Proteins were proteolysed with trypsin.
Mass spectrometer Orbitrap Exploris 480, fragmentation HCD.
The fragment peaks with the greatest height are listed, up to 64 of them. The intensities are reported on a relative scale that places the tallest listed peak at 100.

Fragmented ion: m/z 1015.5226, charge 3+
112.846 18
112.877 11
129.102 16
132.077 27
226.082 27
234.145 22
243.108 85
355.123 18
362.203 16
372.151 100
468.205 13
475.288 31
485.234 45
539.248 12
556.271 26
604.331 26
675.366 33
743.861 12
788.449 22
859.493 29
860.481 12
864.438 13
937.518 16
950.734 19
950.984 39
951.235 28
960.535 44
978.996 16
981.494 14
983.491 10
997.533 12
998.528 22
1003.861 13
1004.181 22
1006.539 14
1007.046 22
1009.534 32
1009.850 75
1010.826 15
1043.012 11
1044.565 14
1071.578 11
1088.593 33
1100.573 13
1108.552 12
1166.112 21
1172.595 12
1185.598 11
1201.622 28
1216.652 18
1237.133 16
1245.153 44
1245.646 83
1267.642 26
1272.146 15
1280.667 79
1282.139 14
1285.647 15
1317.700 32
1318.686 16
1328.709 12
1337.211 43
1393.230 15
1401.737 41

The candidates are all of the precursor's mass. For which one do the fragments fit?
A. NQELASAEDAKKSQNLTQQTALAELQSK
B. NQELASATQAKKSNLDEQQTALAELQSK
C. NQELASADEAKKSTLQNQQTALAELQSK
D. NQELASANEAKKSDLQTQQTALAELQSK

Best fit: D

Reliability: 99%
What each peak is:
y_1-H2O: 129.102
b_2-NH3: 226.082
y_2: 234.145
b_2: 243.108
b_3-NH3: 355.123
y_3: 362.203
b_3: 372.151
b_4-NH3: 468.205
y_4: 475.288
b_4: 485.234
b_5-NH3: 539.248
b_5: 556.271
y_5: 604.331
y_6: 675.366
b_14^2: 743.861
y_7: 788.449
y_8: 859.493
b_16^2: 864.438
y_9: 960.535
b_18^2: 978.996
precursor-NH3^3: 1009.850
b_19^2: 1043.012
y_19^2: 1044.565
y_10-NH3: 1071.578
y_10: 1088.593
y_20-NH3^2: 1100.573
y_21^2: 1166.112
b_22^2: 1185.598
y_22^2: 1201.622
y_11: 1216.652
y_23^2: 1245.153
y_23^2 isotope: 1245.646
b_12-NH3: 1267.642
y_24-NH3^2: 1272.146
y_24^2: 1280.667
b_24^2: 1285.647
y_12: 1317.700
y_25^2: 1337.211
y_26-NH3^2: 1393.230
y_26^2: 1401.737